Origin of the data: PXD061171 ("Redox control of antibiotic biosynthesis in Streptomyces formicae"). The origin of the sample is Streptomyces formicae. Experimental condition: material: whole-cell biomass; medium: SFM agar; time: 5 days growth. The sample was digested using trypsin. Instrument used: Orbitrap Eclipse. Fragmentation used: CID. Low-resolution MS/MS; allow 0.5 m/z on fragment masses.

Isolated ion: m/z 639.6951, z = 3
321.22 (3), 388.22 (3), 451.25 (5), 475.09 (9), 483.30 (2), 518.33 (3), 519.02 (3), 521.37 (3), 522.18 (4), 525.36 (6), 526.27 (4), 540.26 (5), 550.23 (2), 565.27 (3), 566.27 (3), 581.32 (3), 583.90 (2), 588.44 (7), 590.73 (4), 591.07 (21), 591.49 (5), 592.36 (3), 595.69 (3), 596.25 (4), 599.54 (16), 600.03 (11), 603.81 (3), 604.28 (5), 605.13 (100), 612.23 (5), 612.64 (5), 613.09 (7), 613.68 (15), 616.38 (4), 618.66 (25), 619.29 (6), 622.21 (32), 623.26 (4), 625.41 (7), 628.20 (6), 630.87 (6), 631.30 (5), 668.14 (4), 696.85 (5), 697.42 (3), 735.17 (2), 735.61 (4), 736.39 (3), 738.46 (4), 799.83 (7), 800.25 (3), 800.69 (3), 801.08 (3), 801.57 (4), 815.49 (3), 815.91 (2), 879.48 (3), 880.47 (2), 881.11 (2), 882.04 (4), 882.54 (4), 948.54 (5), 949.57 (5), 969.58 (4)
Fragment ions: y3 +VNR 388.22 | y4 +H 525.36 | y6 +NV 738.46 | y8 +PL 948.54 | y8 2+ 475.09 | b3 +(+304.21)-VAI 588.44 | b4 +F 735.61 | b5 +M(+15.99) 882.54 | b6 +S 969.58
Interpretation: (+304.21)-VAIFM(+15.99)SPLNVHVNR, fairly confident, 90%
Modified residues: a TMTpro tag on the N-terminus and oxidation on M5; Chemical formula: C80[13C]7H142N22[15N]2O22S; Share of listed intensity explained: 10%; Cleavages seen: 7 of 13; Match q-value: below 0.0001; Organism: Streptomyces formicae; Order taken from the database: V1-I3, P7-L8, N9-V10, V12-R14